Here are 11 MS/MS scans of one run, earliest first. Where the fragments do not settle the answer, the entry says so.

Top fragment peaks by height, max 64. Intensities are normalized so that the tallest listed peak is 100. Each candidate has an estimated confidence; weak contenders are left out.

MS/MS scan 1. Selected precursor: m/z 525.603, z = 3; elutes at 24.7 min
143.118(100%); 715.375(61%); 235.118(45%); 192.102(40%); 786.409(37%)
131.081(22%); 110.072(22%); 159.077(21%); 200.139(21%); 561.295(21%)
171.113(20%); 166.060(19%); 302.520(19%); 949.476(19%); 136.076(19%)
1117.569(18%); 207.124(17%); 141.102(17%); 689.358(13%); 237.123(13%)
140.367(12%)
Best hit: AVSAEPAPHPDQVTR (0.90)
Molecular formula: C67H107N21O23
Matched intensity: 60%
Bonds covered: 4 of 14
Measured neutral mass: 1573.787 Da
Identified fragments: a2 (143.118) | y6 (715.375) | int. PH (235.118) | int. SA-CO (131.081) | immonium H (110.072) | int. SA (159.077) | b2 (171.113) | y8 (949.476) | y10 (1117.569) | int. PH-CO (207.124)

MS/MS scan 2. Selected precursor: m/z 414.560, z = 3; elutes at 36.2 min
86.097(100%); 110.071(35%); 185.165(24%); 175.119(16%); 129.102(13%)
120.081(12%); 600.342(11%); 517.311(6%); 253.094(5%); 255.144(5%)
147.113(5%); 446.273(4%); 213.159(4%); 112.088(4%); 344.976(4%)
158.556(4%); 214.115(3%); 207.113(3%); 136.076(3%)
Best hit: VILDHM(+15.99)AGLTR (0.90)
Molecular formula: C53H92N16O16S
Matched intensity: 80%
Bonds covered: 4 of 10
Measured neutral mass: 1240.658 Da
Identified fragments: immonium L/I (86.097) | immonium H (110.071) | a2 (185.165) | y1 (175.119) | y6-CH4SO (600.342) | y5 (517.311) | int. DH (253.094) | y4 (446.273) | b2 (213.159) | immonium R-NH3 (112.088)

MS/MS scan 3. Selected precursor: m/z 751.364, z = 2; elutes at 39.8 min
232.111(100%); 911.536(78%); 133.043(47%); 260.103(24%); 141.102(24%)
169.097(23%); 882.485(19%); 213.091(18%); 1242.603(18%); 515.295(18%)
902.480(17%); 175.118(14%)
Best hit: C(+57.02)VC(+57.02)GNPTVVATAPR (0.90)
Molecular formula: C61H104N20O20S2
Matched intensity: 86%
Bonds covered: 4 of 13
Measured neutral mass: 1500.713 Da
Identified fragments: a2 (232.111) | y9 (911.536) | a1 (133.043) | b2 (260.103) | int. AP-CO (141.102) | int. AP (169.097) | y12 (1242.603) | y5 (515.295) | y1 (175.118)

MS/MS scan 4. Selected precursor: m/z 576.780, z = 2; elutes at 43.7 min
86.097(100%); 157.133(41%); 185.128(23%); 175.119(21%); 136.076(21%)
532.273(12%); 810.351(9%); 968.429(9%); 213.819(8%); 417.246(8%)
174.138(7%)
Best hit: LASAYDDIER (0.99)
Molecular formula: C49H77N13O19
Matched intensity: 91%
Bonds covered: 4 of 9
Measured neutral mass: 1151.545 Da
Identified fragments: immonium L/I (86.097) | a2 (157.133) | b2 (185.128) | y1 (175.119) | immonium Y (136.076) | y4 (532.273) | y8 (968.429) | y3 (417.246)

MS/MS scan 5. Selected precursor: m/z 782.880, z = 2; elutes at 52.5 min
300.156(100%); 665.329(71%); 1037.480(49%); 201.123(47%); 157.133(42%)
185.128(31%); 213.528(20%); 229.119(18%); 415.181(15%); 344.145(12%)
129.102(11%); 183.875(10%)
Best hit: LADLDPSSTPGYSGGK (0.90)
Molecular formula: C67H105N17O26
Matched intensity: 93%
Bonds covered: 4 of 15
Measured neutral mass: 1563.745 Da
Identified fragments: b3 (300.156) | y7 (665.329) | y11 (1037.480) | int. DL-CO (201.123) | a2 (157.133) | b2 (185.128) | int. DL (229.119) | int. ADLD (415.181) | int. DLD (344.145) | y1-H2O (129.102)

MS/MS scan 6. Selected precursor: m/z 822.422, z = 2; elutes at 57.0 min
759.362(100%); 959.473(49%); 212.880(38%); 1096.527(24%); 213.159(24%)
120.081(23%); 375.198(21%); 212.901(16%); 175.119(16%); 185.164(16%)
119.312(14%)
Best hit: VLFSTHSIPTADAER (0.90)
Molecular formula: C72H114N20O24
Matched intensity: 80%
Bonds covered: 6 of 14
Measured neutral mass: 1642.829 Da
Identified fragments: y7 (759.362) | y9 (959.473) | y10 (1096.527) | b2 (213.159) | immonium F (120.081) | y3 (375.198) | y1 (175.119) | a2 (185.164)

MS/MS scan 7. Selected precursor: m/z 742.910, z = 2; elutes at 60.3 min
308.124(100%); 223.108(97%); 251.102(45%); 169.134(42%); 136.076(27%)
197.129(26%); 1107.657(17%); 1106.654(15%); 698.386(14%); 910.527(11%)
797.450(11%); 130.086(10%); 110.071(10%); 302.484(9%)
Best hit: SYGAPVIVHAITEK (0.90)
Molecular formula: C68H109N17O20
Matched intensity: 98%
Bonds covered: 6 of 13
Measured neutral mass: 1483.805 Da
Identified fragments: b3 (308.124) | a2 (223.108) | b2 (251.102) | int. PV-CO (169.134) | immonium Y (136.076) | int. PV (197.129) | y10 isotope (1107.657) | y10 (1106.654) | y6 (698.386) | y8 (910.527) | y7 (797.450) | y1-NH3 (130.086) | immonium H (110.071)

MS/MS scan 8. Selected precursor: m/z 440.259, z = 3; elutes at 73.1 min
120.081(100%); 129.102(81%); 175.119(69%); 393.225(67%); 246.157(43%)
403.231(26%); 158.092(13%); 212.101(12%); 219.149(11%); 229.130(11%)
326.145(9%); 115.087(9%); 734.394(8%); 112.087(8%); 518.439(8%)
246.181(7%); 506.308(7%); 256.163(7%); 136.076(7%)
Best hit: IKVFPNNLFAR (0.98)
Molecular formula: C63H99N17O14
Matched intensity: 69%
Bonds covered: 5 of 10
Measured neutral mass: 1317.755 Da
Identified fragments: immonium F (120.081) | y1 (175.119) | y3 (393.225) | y2 (246.157) | y1-NH3 (158.092) | int. PN (212.101) | y2-NH3 (229.130) | int. PNN (326.145) | y6 (734.394) | immonium R-NH3 (112.087) | y4 (506.308)

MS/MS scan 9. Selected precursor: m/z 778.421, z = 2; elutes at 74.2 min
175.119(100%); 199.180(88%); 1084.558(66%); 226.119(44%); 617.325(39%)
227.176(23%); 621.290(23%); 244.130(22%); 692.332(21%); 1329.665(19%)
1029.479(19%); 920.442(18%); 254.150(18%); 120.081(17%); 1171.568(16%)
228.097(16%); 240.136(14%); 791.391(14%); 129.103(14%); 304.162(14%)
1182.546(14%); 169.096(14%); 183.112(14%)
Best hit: ILGTSPAAIDLAEER (0.90)
Molecular formula: C67H114N18O24
Matched intensity: 58%
Bonds covered: 5 of 14
Measured neutral mass: 1554.827 Da
Identified fragments: y1 (175.119) | a2 (199.180) | y10 (1084.558) | y5 (617.325) | b2 (227.176) | y13 (1329.665) | int. PAA (240.136) | y2 (304.162) | int. PA (169.096)
Likely also present: VSGMFDEVAPAYDR (2+, m/z 778.86): b3 (244.130) | y6 (692.332) | y8 (920.442) | y10 (1182.546)

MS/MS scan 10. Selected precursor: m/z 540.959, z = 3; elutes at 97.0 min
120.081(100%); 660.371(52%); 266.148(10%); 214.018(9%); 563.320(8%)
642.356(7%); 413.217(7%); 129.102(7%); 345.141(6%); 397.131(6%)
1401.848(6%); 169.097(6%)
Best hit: TGADVSIAFVPPAFTK (0.60)
Measured neutral mass: 1619.855 Da
Identified fragments: immonium F (120.081) | y6 (660.371) | int. PPA (266.148) | y5 (563.320) | y6-H2O (642.356) | int. PPAF (413.217) | y1-H2O (129.102) | b4 (345.141) | int. PA (169.097)

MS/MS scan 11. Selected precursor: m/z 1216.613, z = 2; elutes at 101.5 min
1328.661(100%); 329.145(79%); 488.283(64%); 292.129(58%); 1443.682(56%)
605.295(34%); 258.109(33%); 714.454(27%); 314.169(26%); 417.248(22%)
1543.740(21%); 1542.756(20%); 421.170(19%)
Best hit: LYQEALATVDPDESADLLAQAAK (0.90)
Molecular formula: C106H170N26O39
Matched intensity: 96%
Bonds covered: 7 of 22
Measured neutral mass: 2431.211 Da
Identified fragments: y13 (1328.661) | int. QEA (329.145) | y5 (488.283) | int. YQ (292.129) | y14 (1443.682) | b5 (605.295) | int. QE (258.109) | y7 (714.454) | int. EAL (314.169) | y4 (417.248) | y15 (1542.756) | int. YQE (421.170)

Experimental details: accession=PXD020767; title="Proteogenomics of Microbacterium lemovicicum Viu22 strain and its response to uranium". The material is from Microbacterium sp. LEw-1055. Experimental condition: strain: Viu22. enzyme=trypsin. Source instrument: Q Exactive HF.